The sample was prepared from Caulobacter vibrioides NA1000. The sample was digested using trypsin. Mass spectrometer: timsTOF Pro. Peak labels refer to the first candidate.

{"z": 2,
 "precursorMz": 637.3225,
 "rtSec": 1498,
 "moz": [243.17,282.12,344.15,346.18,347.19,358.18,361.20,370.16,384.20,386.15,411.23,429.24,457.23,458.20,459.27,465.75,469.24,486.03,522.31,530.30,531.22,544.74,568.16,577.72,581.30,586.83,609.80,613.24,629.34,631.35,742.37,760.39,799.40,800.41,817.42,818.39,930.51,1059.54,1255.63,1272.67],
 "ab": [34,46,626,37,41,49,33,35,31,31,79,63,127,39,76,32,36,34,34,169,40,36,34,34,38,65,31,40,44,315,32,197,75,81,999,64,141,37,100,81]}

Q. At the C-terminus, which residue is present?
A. That is arginine (R).

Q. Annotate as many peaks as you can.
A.
* 817.42 = y8+
* 344.15 = b3+
* 631.35 = y6+
* 760.39 = y7+
* 530.30 = y5+
* 930.51 = y9+
* 457.23 = b4+
* 459.27 = y4+
* 799.40 = y8-H2O+
* 1059.54 = y10+
* 346.18 = y3+
* 465.75 = y9++

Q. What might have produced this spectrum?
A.
  VDEIGETALNGR 99%

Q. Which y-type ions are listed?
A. y3, y4, y5, y6, y7, y8, y9 and y10.

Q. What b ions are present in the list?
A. b3 and b4.

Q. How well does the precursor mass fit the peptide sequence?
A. Error -0.4 ppm vs. calculated m/z 637.3228.